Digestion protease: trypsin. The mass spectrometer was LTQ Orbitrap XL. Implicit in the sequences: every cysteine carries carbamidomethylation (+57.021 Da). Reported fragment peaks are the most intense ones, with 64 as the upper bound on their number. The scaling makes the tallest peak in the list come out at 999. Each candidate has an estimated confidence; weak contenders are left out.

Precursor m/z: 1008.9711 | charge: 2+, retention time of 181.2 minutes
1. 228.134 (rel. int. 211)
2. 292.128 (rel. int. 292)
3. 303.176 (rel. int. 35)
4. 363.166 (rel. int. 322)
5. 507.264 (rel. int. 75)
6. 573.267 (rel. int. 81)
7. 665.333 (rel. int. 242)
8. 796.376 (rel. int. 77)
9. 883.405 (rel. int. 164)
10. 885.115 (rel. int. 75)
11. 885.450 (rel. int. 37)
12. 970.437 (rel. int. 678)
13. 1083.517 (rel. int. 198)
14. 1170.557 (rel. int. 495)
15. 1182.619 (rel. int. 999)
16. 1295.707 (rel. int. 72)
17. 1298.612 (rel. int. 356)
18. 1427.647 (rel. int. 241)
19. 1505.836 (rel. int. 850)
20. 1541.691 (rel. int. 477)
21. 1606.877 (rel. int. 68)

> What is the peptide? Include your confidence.
SGFALNEQSISSMGTGFAGR (confidence 0.99)

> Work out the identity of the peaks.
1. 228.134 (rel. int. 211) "int. LN"
2. 292.128 (rel. int. 292) "b3"
3. 303.176 (rel. int. 35) "y3"
4. 363.166 (rel. int. 322) "b4"
5. 507.264 (rel. int. 75) "y5"
6. 573.267 (rel. int. 81) "b6-NH3"
7. 665.333 (rel. int. 242) "y7"
8. 796.376 (rel. int. 77) "y8"
9. 883.405 (rel. int. 164) "y9"
10. 885.115 (rel. int. 75) "?"
11. 885.450 (rel. int. 37) "?"
12. 970.437 (rel. int. 678) "y10"
13. 1083.517 (rel. int. 198) "y11"
14. 1170.557 (rel. int. 495) "y12"
15. 1182.619 (rel. int. 999) "?"
16. 1295.707 (rel. int. 72) "?"
17. 1298.612 (rel. int. 356) "y13"
18. 1427.647 (rel. int. 241) "y14"
19. 1505.836 (rel. int. 850) "?"
20. 1541.691 (rel. int. 477) "y15"
21. 1606.877 (rel. int. 68) "?"

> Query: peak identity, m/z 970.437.
Identity of m/z 970.437: y10 - the last 10 residues (SSMGTGFAGR), charge 1+.